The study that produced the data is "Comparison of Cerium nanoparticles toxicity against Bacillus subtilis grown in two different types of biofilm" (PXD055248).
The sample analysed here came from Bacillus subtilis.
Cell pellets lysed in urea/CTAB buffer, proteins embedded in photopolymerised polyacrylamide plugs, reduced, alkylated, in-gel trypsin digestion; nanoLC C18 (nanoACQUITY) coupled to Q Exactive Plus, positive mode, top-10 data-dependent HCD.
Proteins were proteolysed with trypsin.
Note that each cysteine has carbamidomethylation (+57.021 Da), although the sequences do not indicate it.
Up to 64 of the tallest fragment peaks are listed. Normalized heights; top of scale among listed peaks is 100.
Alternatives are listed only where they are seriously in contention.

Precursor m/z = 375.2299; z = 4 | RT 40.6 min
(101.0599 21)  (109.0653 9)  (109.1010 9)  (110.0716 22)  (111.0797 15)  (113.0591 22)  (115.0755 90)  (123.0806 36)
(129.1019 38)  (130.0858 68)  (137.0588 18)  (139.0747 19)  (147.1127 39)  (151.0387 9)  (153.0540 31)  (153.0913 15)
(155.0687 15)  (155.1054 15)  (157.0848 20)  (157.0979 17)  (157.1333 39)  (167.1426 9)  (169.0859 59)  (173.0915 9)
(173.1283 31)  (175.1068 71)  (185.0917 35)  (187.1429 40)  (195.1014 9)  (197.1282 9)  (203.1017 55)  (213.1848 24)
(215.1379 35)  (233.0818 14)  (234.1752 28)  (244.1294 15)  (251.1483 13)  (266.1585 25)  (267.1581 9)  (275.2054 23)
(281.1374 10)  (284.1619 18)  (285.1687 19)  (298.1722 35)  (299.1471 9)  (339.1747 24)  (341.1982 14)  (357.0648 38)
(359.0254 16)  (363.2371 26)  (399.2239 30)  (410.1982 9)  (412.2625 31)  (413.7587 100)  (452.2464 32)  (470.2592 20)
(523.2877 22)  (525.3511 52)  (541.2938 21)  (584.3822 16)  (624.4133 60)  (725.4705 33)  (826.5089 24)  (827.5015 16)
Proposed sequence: TTLTAAITTVLHKK (99%)
Modifications: none
Molecular formula: C67H120N18O20
Calculated mass: 1496.8926 Da
Error: -1.4 ppm
Matched intensity: 53%
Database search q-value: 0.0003
Protein match: Elongation factor Tu (tuf, P33166)
Protein positions: 26-39
Species: Bacillus subtilis
Measured neutral mass: 1496.890 Da
Order not fixed by the main ion series: L3-I7
What each peak is: [(110.0716, "Imm-H"), (129.1019, "y1-H2O"), (130.0858, "y1-NH3"), (147.1127, "y1"), (173.0915, "internal TA"), (175.1068, "a2"), (185.0917, "b2-H2O"), (187.1429, "internal TL-CO"), (197.1282, "internal TL-H2O"), (203.1017, "b2"), (215.1379, "internal TL"), (244.1294, "internal TAA"), (251.1483, "internal LH"), (266.1585, "internal HK"), (275.2054, "y2"), (298.1722, "b3-H2O"), (363.2371, "y6^2"), (399.2239, "b4-H2O"), (412.2625, "y3"), (413.7587, "y7^2"), (470.2592, "b5-H2O"), (525.3511, "y4"), (541.2938, "b6-H2O"), (624.4133, "y5"), (725.4705, "y6"), (826.5089, "y7")]